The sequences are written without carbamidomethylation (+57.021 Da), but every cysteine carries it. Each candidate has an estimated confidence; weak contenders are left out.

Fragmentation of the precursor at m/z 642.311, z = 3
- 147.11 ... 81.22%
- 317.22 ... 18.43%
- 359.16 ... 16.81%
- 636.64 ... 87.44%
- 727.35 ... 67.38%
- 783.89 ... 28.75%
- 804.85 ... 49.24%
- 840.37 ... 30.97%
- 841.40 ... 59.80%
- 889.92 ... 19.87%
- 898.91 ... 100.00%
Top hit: KDDICYATQNRQDAVK, probability 0.90
PTMs: only the fixed ones
Elemental formula: C79H129N25O29S
Theoretical neutral mass: 1923.9109 Da
Explained intensity: 96%
Cleavages seen: 7 of 15
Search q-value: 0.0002
Residues the ladder does not order: C5-D13
Matched peaks: 147.11: y1, 317.22: y3, 359.16: b3, 636.64: parent-NH3(3+), 727.35: y12(2+), 783.89: y13(2+), 804.85: b13(2+), 840.37: b14(2+), 841.40: y14(2+), 898.91: y15(2+)

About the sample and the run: Derived from Pseudomonas putida KT2440. Recorded for this sample: strain: PaW85 (KT2440 isogenic); material: whole cells; genotype: truA deletion; medium: M9 glucose + casamino acids; time: mid-log phase. Peptides were generated by digestion with trypsin. Source instrument: LTQ Orbitrap XL.